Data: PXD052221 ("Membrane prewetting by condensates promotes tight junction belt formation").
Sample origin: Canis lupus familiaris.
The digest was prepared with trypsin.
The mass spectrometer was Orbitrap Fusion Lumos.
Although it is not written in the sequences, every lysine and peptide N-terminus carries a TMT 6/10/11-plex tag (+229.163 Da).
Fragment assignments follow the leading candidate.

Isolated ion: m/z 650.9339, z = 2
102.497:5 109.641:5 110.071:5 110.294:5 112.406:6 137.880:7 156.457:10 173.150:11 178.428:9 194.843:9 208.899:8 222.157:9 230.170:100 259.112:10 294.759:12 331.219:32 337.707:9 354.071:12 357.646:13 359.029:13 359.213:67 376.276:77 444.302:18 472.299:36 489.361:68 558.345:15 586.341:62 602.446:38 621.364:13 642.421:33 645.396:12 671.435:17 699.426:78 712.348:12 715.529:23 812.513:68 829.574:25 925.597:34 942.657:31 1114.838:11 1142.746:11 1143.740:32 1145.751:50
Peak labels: 376.276 [y1 +K] | 489.361 [y2 +I] | 602.446 [y3 +I] | 715.529 [y4 +L] | 829.574 [y5 +N] | 942.657 [y6 +L] | 359.213 [b1 +E] | 472.299 [b2 +L] | 586.341 [b3 +N] | 699.426 [b4 +L] | 812.513 [b5 +I] | 925.597 [b6 +I] | 331.219 [a1] | 444.302 [a2] | 558.345 [a3] | 671.435 [a4] | 642.421 [parent-NH3++] | 230.170 [cleaved tag]
Matches: {"ELNLIIK": 0.99}
Modified residues: only the fixed ones; Precursor mass error: +0.1 ppm; Protein match: SOS Ras/Rac guanine nucleotide exchange factor 1 (SOS1, A0A8C0TUU3); Residues: 218-224; Observed mass: 1299.853 Da; Order taken from the database: none